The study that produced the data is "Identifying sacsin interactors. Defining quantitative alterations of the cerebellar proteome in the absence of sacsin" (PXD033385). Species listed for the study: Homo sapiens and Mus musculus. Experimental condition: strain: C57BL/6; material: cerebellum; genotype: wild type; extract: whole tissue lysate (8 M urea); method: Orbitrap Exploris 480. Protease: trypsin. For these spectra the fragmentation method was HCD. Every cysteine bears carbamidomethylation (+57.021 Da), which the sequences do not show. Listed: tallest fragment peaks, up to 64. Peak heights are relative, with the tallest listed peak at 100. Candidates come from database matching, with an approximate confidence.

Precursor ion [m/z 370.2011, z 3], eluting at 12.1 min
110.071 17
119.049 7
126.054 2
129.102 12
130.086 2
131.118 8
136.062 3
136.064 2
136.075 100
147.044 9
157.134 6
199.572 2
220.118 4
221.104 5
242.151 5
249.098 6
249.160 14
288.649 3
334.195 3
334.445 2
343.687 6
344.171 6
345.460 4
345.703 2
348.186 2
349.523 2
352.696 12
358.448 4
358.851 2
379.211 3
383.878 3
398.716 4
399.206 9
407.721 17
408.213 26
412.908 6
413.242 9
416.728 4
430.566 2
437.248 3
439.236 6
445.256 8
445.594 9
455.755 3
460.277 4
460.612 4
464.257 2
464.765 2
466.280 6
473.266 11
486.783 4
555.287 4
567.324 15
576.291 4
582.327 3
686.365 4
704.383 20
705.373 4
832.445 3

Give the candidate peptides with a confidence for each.
YIQHTYRK
Estimated confidence: 99%

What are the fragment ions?
136.075 immonium Y | 408.213 y6-NH3^2+ | 704.383 y5 | 407.721 y6-H2O^2+ | 110.071 immonium H | 567.324 y4 | 249.160 a2 | 129.102 y1-H2O | 352.696 y5^2+ | 473.266 y7^2+ | 343.687 y5-H2O^2+ | 466.280 y3 | 242.151 IQ internal | 686.365 y5-H2O | 416.728 y6^2+ | 832.445 y6 | 379.211 IQH internal | 464.257 y7-H2O^2+ | 130.086 y1-NH3

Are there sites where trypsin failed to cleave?
The number of missed sites is 1: after R7.